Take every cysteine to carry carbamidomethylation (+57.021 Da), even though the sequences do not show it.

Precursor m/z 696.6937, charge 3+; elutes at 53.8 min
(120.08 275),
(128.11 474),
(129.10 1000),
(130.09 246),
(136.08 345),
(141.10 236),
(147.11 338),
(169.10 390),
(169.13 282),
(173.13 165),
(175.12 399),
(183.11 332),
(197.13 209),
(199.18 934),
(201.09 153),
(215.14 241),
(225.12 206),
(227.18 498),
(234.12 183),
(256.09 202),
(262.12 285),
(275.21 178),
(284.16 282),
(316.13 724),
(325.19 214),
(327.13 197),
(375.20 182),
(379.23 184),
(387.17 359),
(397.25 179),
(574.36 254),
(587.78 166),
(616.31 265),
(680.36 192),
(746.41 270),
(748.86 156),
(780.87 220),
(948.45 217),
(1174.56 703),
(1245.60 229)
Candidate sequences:
* LLTSIPAM[+15.9949]APESDGDGELKK, probability 90%
Elemental formula: C89H150N22O33S
Error: +6.5 ppm
Matched intensity: 51%
Bond coverage: 8 of 19
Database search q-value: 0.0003
Species: Treponema denticola
Observed mass: 2087.059 Da
Order not fixed by the main ion series: T3-I5, P6-M8, P10-D13, G14-D15, G16-L18
Fragment ions: 129.10 y1-H2O, 130.09 y1-NH3, 147.11 y1, 199.18 a2, 227.18 b2, 275.21 y2, 316.13 int PAM[+15.9949], 387.17 int PAM[+15.9949]A, 397.25 b4-H2O, 574.36 y5, 587.78 y11²⁺, 746.41 y7, 748.86 y15-CH4SO²⁺, 780.87 y15²⁺, 1174.56 y11, 1245.60 y12

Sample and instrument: The sample was sourced from Treponema denticola ATCC 35405. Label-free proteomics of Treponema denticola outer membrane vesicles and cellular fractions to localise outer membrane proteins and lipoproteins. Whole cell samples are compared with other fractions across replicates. The sample: strain: ATCC 35405. The proteins were cleaved with trypsin. Mass spectrometer Q Exactive, fragmentation HCD.